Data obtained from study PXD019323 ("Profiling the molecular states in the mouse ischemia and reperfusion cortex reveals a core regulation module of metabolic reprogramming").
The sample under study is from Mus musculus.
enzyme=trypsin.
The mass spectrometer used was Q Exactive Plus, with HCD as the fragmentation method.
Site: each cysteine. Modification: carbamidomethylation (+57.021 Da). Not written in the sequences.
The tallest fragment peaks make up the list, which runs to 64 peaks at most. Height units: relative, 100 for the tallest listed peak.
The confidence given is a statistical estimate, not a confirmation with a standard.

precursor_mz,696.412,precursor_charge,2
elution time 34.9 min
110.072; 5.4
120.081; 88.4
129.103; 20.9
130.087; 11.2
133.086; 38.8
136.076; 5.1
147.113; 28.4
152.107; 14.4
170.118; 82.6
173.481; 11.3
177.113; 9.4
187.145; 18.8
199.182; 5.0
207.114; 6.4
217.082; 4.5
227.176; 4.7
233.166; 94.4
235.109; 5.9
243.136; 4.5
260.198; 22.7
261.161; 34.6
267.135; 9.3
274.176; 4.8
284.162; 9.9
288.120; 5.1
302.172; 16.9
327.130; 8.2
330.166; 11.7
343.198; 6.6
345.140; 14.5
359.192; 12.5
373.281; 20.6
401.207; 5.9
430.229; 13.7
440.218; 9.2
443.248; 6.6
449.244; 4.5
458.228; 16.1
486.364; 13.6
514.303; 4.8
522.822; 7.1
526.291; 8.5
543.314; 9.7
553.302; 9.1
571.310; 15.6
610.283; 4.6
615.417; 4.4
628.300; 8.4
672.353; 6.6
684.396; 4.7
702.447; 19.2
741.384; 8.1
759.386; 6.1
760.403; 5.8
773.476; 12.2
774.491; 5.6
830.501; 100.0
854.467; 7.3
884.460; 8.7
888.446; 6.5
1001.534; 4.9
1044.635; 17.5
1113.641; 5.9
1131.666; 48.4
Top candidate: IFSK(hib)GASEIILK
Conf.: about even
Close rivals: LFSK(hib)GASEILLK, about even
Precursor neutral mass: 1390.809 Da
Fragment assignments (best match): 120.081: immonium F, 129.103: y1-H2O, 130.087: y1-NH3, 147.113: y1, 199.182: internal-II-CO, 207.114: internal-FS-CO, 217.082: internal-SE, 227.176: internal-II, 233.166: a2, 235.109: internal-FS, 243.136: internal-EI, 260.198: y2, 261.161: b2, 274.176: internal-SK(hib)-CO, 284.162: internal-SK(hib)-H2O, 288.120: internal-ASE, 302.172: internal-SK(hib), 330.166: internal-SEI, 343.198: internal-K(hib)GA, 345.140: internal-GASE, 359.192: internal-SK(hib)G, 373.281: y3, 401.207: internal-ASEI, 430.229: internal-SK(hib)GA, 443.248: internal-SEII, 449.244: internal-FSK(hib), 486.364: y4, 514.303: y9-NH3++, 522.822: y9++, 615.417: y5, 702.447: y6, 773.476: y7, 830.501: y8, 888.446: b8-H2O, 1001.534: b9-H2O, 1044.635: y9, 1113.641: y10-H2O, 1131.666: y10